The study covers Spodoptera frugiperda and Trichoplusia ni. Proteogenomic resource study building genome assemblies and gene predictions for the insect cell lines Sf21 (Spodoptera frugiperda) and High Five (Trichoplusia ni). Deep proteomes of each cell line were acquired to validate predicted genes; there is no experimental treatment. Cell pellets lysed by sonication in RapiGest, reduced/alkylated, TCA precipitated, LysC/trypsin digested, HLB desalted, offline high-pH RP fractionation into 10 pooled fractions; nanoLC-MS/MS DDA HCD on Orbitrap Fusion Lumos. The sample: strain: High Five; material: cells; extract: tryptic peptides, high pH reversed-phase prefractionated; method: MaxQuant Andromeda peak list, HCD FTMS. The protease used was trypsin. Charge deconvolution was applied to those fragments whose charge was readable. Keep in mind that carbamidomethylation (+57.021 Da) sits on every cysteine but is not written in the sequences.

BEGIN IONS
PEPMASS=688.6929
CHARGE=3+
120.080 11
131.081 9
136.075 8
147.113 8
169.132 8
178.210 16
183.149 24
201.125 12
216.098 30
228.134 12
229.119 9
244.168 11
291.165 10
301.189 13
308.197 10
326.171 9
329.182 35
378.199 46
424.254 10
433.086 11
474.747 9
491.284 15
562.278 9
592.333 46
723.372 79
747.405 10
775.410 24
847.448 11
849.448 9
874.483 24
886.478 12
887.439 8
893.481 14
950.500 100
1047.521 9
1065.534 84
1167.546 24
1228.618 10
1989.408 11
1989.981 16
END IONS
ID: SAGLLSSGVNLDGGLMTLSSGK (very high)
Modified residues: none
Explained intensity: 67%
Bond coverage: 12 of 21
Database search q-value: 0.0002
Protein match: E3 ubiquitin-protein ligase listerin (LOC113501418, A0A7E5WC91)
Residues: 23-44
Species: Trichoplusia ni
Neutral mass: 2063.057 Da
Order taken from the database: S1-G3, L5-L11, S20-G21
Interpreted peaks: 131.081 = a2 | 147.113 = y1 | 201.125 = LS internal | 216.098 = b3 | 228.134 = NL internal | 229.119 = LD internal | 291.165 = y3 | 301.189 = a4 | 329.182 = b4 | 378.199 = y4 | 424.254 = b5-H2O | 491.284 = y5 | 592.333 = y6 | 723.372 = y7 | 893.481 = y9 | 950.500 = y10 | 1047.521 = y11-H2O | 1065.534 = y11 | 1228.618 = b14